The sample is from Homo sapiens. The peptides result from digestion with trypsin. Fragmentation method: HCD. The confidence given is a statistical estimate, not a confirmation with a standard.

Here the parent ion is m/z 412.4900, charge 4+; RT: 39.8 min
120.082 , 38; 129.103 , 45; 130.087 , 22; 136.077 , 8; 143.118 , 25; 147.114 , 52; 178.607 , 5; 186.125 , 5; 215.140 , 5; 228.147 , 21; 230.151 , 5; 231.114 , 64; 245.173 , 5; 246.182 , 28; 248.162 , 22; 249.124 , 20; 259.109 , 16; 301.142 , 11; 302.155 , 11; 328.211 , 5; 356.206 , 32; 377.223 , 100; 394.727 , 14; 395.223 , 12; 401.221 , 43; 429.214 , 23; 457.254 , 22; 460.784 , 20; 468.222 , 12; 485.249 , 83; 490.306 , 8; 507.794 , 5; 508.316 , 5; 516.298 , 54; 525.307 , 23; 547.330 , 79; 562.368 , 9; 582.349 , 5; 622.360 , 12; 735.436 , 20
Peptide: RAQELEGKLNFLTK (confidence 90%)
Molecular formula: C73H123N21O22
Calculated mass: 1645.9152 Da
Error: +9.5 ppm
Intensity explained: 50%
Bond coverage: 9 of 13
Neutral mass: 1645.931 Da
Residues whose order the peaks leave open: R1-A2, G7-L9, F11-L12
Labelled peaks:
b4 485.249
y9-H2O++ 516.298
y1 147.114
y1-H2O 129.103
F immonium 120.082
b3 356.206
y9++ 525.307
y2 248.162
y1-NH3 130.087
a4 457.254
b2 228.147
y8++ 460.784
b4-NH3 468.222
y5 622.360
y4-H2O 490.306
y2-H2O 230.151
int LT 215.140
int GK 186.125
a3 328.211
b3++ 178.607
y4 508.316